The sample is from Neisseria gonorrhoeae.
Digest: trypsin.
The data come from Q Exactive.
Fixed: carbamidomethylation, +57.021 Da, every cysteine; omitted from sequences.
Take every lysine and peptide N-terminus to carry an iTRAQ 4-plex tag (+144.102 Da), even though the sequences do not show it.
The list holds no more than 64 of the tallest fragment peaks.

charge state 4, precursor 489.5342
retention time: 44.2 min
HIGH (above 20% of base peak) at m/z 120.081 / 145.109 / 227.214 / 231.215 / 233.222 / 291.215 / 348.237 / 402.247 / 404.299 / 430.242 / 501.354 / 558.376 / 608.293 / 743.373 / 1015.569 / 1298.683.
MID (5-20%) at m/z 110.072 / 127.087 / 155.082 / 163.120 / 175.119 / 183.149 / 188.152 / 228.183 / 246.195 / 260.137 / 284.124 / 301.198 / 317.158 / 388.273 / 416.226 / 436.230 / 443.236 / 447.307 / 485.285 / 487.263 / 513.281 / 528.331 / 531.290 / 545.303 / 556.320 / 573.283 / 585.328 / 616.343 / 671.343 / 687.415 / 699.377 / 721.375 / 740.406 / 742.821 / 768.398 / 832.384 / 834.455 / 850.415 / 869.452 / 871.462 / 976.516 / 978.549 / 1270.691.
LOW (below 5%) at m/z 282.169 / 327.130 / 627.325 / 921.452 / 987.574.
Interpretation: DGITPDKPGEVGPIK [almost certain]
Chemical formula: C79[13C]9H147N20[15N]3O26
Calculated mass: 1954.1101 Da
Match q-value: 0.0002
Measured neutral mass: 1954.108 Da
Order taken from the database: P5-D6, P8-G9
Fragment annotation:
m/z 127.087: internal-PG-CO
m/z 145.109: whole tag
m/z 155.082: internal-PG
m/z 260.137: b1
m/z 284.124: internal-PGE
m/z 291.215: y1
m/z 317.158: b2
m/z 402.247: a3
m/z 404.299: y2
m/z 430.242: b3
m/z 485.285: prec-NH3++++
m/z 501.354: y3
m/z 513.281: b4-H2O
m/z 531.290: b4
m/z 556.320: internal-KPGE
m/z 558.376: y4
m/z 585.328: b9++
m/z 699.377: b11++
m/z 743.373: b6
m/z 768.398: internal-PDKPGE
m/z 987.574: a7
m/z 1015.569: b7
m/z 1270.691: a10
m/z 1298.683: b10